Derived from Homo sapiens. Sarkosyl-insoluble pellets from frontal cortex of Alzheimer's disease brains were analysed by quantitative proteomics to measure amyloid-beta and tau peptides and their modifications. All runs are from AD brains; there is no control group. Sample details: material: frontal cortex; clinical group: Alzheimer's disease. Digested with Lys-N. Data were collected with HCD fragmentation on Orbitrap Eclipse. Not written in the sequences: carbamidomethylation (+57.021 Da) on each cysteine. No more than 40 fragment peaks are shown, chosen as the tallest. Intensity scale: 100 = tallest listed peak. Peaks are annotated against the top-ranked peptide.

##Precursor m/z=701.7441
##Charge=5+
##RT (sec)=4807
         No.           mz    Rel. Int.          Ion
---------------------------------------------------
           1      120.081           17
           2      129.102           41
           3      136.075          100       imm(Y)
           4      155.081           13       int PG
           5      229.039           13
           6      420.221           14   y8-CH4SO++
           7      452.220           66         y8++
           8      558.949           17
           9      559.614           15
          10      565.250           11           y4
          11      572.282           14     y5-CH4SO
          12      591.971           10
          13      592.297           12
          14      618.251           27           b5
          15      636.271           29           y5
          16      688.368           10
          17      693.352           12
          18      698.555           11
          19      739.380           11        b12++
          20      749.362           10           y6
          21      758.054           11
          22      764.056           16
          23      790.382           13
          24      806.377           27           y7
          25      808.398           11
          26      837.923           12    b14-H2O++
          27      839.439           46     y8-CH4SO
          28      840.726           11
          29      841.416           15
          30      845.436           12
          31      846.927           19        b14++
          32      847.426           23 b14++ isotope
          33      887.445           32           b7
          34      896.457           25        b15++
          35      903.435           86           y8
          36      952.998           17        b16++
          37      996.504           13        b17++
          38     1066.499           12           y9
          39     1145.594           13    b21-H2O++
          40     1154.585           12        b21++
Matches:
1. KCDVDIRKDLYANTVLSGGTTMYPGIADRM(+15.99)Q (prob. 90%)
Mods: oxidation on M30
Chemical formula: C148H242N42O50S3
Error: -0.2 ppm
Intensity explained: 72%
Bonds covered: 14 of 30
Observed mass: 3503.684 Da
Order not fixed by the main ion series: K1-D5, I6-R7, K8-A12, N13-T14, G18-T21, D28-Q31